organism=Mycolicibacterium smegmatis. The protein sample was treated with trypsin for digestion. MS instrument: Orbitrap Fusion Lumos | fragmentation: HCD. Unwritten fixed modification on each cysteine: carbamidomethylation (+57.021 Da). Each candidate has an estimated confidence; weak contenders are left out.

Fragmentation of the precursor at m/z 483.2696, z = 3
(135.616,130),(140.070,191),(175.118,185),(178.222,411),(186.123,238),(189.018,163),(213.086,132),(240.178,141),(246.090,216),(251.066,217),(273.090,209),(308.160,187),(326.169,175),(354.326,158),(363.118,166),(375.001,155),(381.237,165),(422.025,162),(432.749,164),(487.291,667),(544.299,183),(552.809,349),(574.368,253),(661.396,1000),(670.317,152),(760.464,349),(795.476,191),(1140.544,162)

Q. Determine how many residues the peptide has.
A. Its length is 13 residues.

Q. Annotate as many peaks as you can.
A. 175.118 (y1 +R), 574.368 (y5), 661.396 (y6 +S), 760.464 (y7 +V), 487.291 (y9^2 +NV), 552.809 (y10^2 +M), 544.299 (y10-17^2), 213.086 (b2-18), 326.169 (b3-18), 670.317 (b6-18), 246.090 (int. MN)

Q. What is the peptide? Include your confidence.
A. {"ETLMNVVSGLTKR": "firm, 99%"}

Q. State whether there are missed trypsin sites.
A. Cleavage did not occur after K12; the total is 1.

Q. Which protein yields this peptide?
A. Transmembrane ATP-binding protein ABC transporter (MSMEI_4360, I7FHG3), residues 425 to 437; number of other genes with the same peptide: 1.

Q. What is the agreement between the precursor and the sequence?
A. Theoretical m/z = 483.2694, thus error = +0.4 ppm.

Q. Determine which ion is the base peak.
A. The m/z 661.396 peak is y6, meaning the last 6 residues (SGLTKR), charge 1+.